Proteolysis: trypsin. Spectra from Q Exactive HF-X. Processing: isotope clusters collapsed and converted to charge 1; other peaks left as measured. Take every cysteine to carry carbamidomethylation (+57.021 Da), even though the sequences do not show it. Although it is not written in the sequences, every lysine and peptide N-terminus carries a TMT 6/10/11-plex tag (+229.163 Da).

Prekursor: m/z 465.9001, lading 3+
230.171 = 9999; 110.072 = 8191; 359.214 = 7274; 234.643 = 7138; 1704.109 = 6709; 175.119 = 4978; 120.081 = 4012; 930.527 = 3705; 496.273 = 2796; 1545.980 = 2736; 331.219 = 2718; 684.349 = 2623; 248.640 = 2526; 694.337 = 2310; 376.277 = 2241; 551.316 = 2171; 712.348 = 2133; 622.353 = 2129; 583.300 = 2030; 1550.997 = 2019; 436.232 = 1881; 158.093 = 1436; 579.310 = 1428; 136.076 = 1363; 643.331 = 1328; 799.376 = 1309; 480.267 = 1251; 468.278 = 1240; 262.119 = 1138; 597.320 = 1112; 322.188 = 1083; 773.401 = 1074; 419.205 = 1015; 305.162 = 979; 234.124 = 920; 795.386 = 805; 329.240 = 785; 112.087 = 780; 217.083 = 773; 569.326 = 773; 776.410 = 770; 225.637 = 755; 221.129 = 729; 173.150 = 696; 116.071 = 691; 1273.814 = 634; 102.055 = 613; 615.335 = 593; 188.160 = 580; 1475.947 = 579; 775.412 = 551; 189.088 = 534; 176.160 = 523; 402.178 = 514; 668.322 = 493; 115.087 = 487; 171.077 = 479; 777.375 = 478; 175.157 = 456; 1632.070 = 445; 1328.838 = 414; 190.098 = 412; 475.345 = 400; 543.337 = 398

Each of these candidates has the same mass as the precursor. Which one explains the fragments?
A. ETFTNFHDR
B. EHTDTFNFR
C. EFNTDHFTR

Option B. How many b and y ions match? 2 for A, 11 for B and 2 for C.

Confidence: 0.99
Peak assignments:
175.12 y1
322.19 y2
436.23 y3
583.30 y4
684.35 y5
799.38 y6
359.21 b1
496.27 b2
248.64 b2^2
597.32 b3
712.35 b4
158.09 y1-17
305.16 y2-17
419.21 y3-17
579.31 b3-18
694.34 b4-18
795.39 b5-18
331.22 a1
468.28 a2
569.33 a3
189.09 internal TD-28
217.08 internal TD
234.12 internal FN-28
262.12 internal FN
102.06 Imm-E
110.07 Imm-H
112.09 Imm-R-17
120.08 Imm-F
230.17 intact tag